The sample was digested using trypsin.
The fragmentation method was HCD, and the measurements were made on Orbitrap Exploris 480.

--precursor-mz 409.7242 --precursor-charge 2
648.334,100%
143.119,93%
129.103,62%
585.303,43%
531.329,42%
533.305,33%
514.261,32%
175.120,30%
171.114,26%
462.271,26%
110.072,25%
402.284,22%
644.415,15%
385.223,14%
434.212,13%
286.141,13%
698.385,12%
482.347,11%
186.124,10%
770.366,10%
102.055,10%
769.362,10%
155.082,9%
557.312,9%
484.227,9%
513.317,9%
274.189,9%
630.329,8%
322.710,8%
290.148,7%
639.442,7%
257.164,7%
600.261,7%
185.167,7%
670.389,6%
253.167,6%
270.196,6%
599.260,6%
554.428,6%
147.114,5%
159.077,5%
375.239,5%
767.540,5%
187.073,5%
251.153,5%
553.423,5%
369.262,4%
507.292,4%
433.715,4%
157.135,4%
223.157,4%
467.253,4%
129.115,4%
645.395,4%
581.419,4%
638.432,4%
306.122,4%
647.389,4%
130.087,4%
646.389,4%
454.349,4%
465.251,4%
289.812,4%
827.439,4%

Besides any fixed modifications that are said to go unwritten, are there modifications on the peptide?
No, none.

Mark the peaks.
mz,ion
648.33,y6
143.12,a2
533.31,y5
175.12,y1
171.11,b2
462.27,y4
286.14,b3
630.33,y6-H2O
375.24,y3
129.12,imm R

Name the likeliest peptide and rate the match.
GLDASSLR
Probability correct: 99%
Probably mixed in: RLDEALEKVR (3+), giving b2 270.20, y2 274.19, b3 385.22, y3 402.28, b4 514.26, y4 531.33, b5 585.30, y5 644.42, b6 698.39